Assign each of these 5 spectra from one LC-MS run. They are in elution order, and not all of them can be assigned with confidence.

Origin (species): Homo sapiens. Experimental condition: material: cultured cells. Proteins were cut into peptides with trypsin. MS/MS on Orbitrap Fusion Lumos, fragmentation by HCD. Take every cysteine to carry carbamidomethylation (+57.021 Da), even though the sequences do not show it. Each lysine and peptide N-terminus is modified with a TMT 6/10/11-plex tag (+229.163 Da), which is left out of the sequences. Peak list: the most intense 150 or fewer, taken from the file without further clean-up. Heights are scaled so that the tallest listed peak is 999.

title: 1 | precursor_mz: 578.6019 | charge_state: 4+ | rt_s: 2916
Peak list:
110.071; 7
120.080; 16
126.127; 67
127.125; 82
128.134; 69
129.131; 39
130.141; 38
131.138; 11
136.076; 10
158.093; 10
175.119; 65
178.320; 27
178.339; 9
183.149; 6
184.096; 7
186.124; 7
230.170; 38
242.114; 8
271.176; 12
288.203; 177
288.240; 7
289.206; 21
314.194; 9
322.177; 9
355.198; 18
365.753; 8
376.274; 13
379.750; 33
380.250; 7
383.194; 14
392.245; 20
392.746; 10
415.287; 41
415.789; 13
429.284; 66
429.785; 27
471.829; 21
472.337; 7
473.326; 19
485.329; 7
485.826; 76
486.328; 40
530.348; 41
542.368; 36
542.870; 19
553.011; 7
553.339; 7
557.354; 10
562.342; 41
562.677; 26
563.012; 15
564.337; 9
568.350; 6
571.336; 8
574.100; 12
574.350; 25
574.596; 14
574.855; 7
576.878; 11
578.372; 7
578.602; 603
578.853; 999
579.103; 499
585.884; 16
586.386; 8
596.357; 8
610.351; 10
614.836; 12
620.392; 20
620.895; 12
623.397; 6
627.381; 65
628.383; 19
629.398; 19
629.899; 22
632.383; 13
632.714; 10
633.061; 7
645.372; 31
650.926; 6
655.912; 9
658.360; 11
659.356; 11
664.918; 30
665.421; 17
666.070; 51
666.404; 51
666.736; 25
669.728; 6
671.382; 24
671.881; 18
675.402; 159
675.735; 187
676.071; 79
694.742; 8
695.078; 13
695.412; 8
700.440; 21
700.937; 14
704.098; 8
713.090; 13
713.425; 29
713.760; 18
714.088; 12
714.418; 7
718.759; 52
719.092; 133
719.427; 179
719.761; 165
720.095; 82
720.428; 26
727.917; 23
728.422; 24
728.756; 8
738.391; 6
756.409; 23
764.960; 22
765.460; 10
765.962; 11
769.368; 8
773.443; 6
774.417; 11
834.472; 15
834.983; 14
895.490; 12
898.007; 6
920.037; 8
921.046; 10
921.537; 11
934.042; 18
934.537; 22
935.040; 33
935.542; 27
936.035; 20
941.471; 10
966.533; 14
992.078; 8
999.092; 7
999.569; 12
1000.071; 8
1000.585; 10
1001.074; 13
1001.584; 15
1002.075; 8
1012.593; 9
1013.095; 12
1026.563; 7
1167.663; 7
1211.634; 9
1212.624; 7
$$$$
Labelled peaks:
  175.119 y1+ +R
  288.203 y2+ +I
  627.381 y5+ +PLE
  314.194 y5++
  392.245 y6++ +R
  614.836 y11++
  671.382 y12++ +I
  727.917 y13++ +I
  834.472 y15++ +NV
  379.750 b3++ +GKN
  429.284 b4++ +V
  485.826 b5++ +I
  542.368 b6++ +I
  585.884 b7++ +S
  629.398 b8++ +S
  664.918 b9++ +A
  700.440 b10++ +A
  764.960 b11++ +E
  562.342 b12+++ +R
  632.383 b14+++ +PL
  1012.593 b15++ +E
  675.402 b15+++
  713.090 b16+++ +I
  158.093 y1-NH3+
  271.176 y2-NH3+
  610.351 y5-NH3+
  895.490 y7-NH3+
  966.533 y8-NH3+
  1211.634 y11-NH3+
  576.878 b7-H2O++
  620.392 b8-H2O++
  655.912 b9-H2O++
  574.100 precursor-H2O++++
  574.350 precursor-NH3++++
  578.602 precursor++++
  230.170 tag ion
  126.127 reporter
  127.125 reporter
  128.134 reporter
  129.131 reporter
  130.141 reporter
  131.138 reporter
  289.206 y2+ 13C
  380.250 b3++ 13C
  392.746 y6++ 13C
  429.785 b4++ 13C
  486.328 b5++ 13C
  542.870 b6++ 13C
  562.677 b12+++ 13C
  563.012 b12+++ 13C2
  574.596 precursor-NH3++++ 13C
  578.853 precursor++++ 13C
  579.103 precursor++++ 13C2
  586.386 b7++ 13C
  620.895 b8-H2O++ 13C
  628.383 y5+ 13C
  629.899 b8++ 13C
  632.714 b14+++ 13C
  665.421 b9++ 13C
  671.881 y12++ 13C
  675.735 b15+++ 13C
  676.071 b15+++ 13C2
  700.937 b10++ 13C
  713.425 b16+++ 13C
  713.760 b16+++ 13C2
  714.088 b16+++ 13C3
  728.422 y13++ 13C
  765.460 b11++ 13C
  765.962 b11++ 13C2
  1013.095 b15++ 13C
Ranked matches:
- GKNVIISSAAERPLEIR (very high)
Calculated monoisotopic mass: 2310.3789 Da
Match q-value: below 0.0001
Order taken from the database: G1-K2, P13-L14

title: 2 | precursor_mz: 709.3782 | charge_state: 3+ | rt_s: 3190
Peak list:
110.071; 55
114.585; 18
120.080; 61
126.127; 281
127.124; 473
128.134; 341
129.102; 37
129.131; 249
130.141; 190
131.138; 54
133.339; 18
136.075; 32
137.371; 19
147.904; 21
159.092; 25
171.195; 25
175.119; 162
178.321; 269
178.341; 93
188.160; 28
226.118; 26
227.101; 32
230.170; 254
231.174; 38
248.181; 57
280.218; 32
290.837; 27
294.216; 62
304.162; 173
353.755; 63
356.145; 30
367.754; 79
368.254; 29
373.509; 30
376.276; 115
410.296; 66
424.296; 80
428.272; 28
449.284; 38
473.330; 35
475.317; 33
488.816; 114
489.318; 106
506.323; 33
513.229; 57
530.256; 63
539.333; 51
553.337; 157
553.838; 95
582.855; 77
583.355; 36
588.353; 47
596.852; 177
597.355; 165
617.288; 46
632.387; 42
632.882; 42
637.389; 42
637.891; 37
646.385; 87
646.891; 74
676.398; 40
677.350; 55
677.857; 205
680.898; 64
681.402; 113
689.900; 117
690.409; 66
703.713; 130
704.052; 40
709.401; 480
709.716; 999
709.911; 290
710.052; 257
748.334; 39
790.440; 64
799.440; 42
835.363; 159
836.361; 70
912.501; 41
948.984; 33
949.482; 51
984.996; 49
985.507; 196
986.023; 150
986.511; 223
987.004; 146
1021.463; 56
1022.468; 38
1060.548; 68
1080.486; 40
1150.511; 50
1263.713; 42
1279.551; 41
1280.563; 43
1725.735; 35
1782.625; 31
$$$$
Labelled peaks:
  175.119 y1+ +R
  304.162 y2+ +E
  530.256 y4+ +PE
  617.288 y5+ +S
  748.334 y6+ +M
  835.363 y7+ +S
  1021.463 y9+ +SV
  1150.511 y10+ +E
  1279.551 y11+ +E
  294.216 b1++ +K
  367.754 b2++ +F
  424.296 b3++ +L
  488.816 b4++ +E
  553.337 b5++ +E
  596.852 b6++ +S
  646.385 b7++ +V
  689.900 b8++ +S
  513.229 y4-NH3+
  637.389 b7-H2O++
  680.898 b8-H2O++
  681.402 b8-NH3++
  790.440 b10-NH3++
  703.713 precursor-NH3+++
  227.101 internal PE
  356.145 internal PEE
  120.080 Imm-F
  230.170 tag ion
  126.127 reporter
  127.124 reporter
  128.134 reporter
  129.131 reporter
  130.141 reporter
  131.138 reporter
  231.174 tag ion 13C
  368.254 b2++ 13C
  489.318 b4++ 13C
  553.838 b5++ 13C
  597.355 b6++ 13C
  637.891 b7-H2O++ 13C
  646.891 b7++ 13C
  704.052 precursor-NH3+++ 13C
  836.361 y7+ 13C
  1022.468 y9+ 13C
  1280.563 y11+ 13C
Ranked matches:
- KFLEESVSMSPEER (very high)
Calculated monoisotopic mass: 2125.1131 Da
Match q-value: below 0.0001
Order taken from the database: P11-E12

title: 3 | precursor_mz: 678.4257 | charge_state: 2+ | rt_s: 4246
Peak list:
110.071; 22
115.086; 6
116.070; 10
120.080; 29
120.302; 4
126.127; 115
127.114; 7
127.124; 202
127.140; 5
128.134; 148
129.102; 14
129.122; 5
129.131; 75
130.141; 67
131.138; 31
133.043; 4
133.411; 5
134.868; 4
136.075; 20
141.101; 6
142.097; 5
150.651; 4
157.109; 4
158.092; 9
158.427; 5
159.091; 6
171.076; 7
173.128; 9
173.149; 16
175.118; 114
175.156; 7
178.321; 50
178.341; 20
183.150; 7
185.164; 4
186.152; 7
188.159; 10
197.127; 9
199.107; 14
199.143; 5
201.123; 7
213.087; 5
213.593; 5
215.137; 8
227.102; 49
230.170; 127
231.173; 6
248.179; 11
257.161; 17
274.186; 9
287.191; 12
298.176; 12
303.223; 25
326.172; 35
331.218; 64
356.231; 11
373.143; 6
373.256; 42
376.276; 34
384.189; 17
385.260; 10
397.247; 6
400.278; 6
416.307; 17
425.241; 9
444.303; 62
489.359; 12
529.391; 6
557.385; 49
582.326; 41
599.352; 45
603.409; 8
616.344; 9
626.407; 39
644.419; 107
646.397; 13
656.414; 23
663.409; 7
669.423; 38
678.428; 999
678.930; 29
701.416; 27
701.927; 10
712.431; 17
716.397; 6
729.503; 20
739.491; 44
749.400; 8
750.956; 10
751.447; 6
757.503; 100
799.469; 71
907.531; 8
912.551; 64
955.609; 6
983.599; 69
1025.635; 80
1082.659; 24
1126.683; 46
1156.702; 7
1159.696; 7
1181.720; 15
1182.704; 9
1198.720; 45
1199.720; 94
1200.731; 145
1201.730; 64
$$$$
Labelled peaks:
  175.118 y1+ +R
  274.186 y2+ +V
  373.256 y3+ +V
  599.352 y5+ +PE
  712.431 y6+ +I
  799.469 y7+ +S
  912.551 y8+ +L
  1025.635 y9+ +L
  331.218 b1+ +T
  444.303 b2+ +L
  557.385 b3+ +L
  644.419 b4+ +S
  757.503 b5+ +I
  983.599 b7+ +PE
  1082.659 b8+ +V
  1181.720 b9+ +V
  157.109 y1-H2O+
  158.092 y1-NH3+
  257.161 y2-NH3+
  356.231 y3-NH3+
  582.326 y5-NH3+
  626.407 b4-H2O+
  739.491 b5-H2O+
  303.223 a1+
  416.307 a2+
  529.391 a3+
  729.503 a5+
  669.423 precursor-H2O++
  678.428 precursor++
  173.128 internal LS-CO
  199.107 internal PE-CO
  199.143 internal VV
  201.123 internal LS
  227.102 internal PE
  298.176 internal SIP
  326.172 internal PEV
  425.241 internal PEVV
  230.170 tag ion
  126.127 reporter
  127.124 reporter
  128.134 reporter
  129.131 reporter
  130.141 reporter
  131.138 reporter
  231.173 tag ion 13C
  678.930 precursor++ 13C
Ranked matches:
- TLLSIPEVVR (very high)
Calculated monoisotopic mass: 1354.8387 Da
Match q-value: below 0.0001
Order taken from the database: P6-E7

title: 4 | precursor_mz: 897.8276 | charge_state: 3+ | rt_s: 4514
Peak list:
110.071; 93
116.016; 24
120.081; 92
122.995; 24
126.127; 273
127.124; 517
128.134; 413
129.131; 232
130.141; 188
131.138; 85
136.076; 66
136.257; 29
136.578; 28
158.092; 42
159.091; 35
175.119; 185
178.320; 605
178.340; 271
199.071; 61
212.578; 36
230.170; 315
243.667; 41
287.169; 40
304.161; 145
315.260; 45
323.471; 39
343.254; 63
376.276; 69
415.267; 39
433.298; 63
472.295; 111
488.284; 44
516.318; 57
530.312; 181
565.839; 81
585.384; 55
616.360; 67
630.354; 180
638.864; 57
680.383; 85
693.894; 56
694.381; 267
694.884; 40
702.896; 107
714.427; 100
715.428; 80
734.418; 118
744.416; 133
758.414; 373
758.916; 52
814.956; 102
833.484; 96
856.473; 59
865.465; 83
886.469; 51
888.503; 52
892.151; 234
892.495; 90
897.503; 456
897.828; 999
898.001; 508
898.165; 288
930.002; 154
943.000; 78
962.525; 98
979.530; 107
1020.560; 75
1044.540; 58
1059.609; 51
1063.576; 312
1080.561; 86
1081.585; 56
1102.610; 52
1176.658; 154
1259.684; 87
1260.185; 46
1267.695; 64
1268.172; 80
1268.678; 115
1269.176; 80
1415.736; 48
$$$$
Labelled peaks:
  175.119 y1+ +R
  304.161 y2+ +E
  488.284 y4+ +LA
  734.418 y6+ +FV
  833.484 y7+ +V
  962.525 y8+ +E
  1063.576 y9+ +T
  1176.658 y10+ +I
  415.267 b3++ +QNK
  1059.609 b5+ +TE
  530.312 b5++
  565.839 b6++ +A
  1259.684 b7+ +E
  630.354 b7++
  694.381 b8++ +Q
  758.414 b9++ +Q
  814.956 b10++ +I
  865.465 b11++ +T
  930.002 b12++ +E
  979.530 b13++ +V
  1102.610 b15++ +FV
  158.092 y1-NH3+
  1415.736 y12-NH3+
  856.473 b11-H2O++
  1044.540 b14-NH3++
  892.151 precursor-NH3+++
  897.828 precursor+++
  120.081 Imm-F
  230.170 tag ion
  126.127 reporter
  127.124 reporter
  128.134 reporter
  129.131 reporter
  130.141 reporter
  131.138 reporter
  694.884 b8++ 13C
  758.916 b9++ 13C
  898.165 precursor+++ 13C
Ranked matches:
- QNKTEAEQQITEVFVLAER (very high)
Calculated monoisotopic mass: 2690.4645 Da
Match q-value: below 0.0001
Order taken from the database: Q1-K3, T4-E5, F14-V15, L16-A17

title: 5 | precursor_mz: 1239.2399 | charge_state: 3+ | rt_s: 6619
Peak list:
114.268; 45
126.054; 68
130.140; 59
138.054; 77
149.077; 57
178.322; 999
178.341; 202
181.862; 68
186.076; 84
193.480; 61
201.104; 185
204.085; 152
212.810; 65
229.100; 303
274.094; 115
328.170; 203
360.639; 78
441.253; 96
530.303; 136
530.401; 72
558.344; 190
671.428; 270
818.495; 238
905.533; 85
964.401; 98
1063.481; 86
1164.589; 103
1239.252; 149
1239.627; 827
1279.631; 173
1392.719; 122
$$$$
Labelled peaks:
  530.303 y5+
  558.344 b4+
  671.428 b5+ +I
  818.495 b6+ +F
  905.533 b7+ +S
  1279.631 b11+
  1392.719 b12+ +L
  328.170 internal VPM
  441.253 internal PMVI
  130.140 reporter
Ranked matches:
- LGSAIFSSGDDLGEDDEDAPMITGFSDDVPMVIA (low)